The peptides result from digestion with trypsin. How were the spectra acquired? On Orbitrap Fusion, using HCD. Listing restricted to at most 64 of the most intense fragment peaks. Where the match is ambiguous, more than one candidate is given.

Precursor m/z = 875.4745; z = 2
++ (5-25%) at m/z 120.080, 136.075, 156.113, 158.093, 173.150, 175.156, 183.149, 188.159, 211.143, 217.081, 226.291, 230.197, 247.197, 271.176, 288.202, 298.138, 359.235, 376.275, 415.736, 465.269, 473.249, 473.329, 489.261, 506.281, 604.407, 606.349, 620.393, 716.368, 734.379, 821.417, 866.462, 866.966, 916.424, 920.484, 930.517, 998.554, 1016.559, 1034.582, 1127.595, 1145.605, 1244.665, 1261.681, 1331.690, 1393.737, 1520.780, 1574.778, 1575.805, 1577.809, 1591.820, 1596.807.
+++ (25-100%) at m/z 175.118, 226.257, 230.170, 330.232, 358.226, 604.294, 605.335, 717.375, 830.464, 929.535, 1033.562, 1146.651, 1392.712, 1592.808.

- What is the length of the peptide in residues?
  Number of residues: 13.

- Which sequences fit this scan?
  (+229.16)-QMDIIVSEVSMIR (confident)

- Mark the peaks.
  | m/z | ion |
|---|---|
| 175.118 | y1 +R |
| 288.202 | y2 +I |
| 506.281 | y4 +SM |
| 605.335 | y5 +V |
| 734.379 | y6 +E |
| 821.417 | y7 +S |
| 920.484 | y8 +V |
| 1033.562 | y9 +I |
| 1146.651 | y10 +I |
| 1261.681 | y11 +D |
| 1392.712 | y12 +M |
| 358.226 | b1 +(+229.16)-Q |
| 489.261 | b2 +M |
| 604.294 | b3 +D |
| 717.375 | b4 +I |
| 830.464 | b5 +I |
| 929.535 | b6 +V |
| 1016.559 | b7 +S |
| 1145.605 | b8 +E |
| 1244.665 | b9 +V |
| 1331.690 | b10 +S |
| 1575.805 | b12 +MI |
| 158.093 | y1-17 |
| 271.176 | y2-17 |
| 716.368 | y6-18 |
| 998.554 | b7-18 |
| 1127.595 | b8-18 |
| 330.232 | a1 |
| 866.462 | precursor-18^2+ |
| 866.966 | precursor-17^2+ |
| 217.081 | internal SE |
| 230.170 | tag ion |

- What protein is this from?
  DNA-directed RNA polymerase II subunit RPB2 (POLR2B, P30876), residues 593 to 605.

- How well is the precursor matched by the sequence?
  The calculated m/z equals 875.4757; accordingly, the error equals -1.3 ppm.

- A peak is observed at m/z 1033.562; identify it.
  m/z 1033.562 represents y9, namely the last 9 residues (IVSEVSMIR), charge 1+.

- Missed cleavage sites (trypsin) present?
  Zero.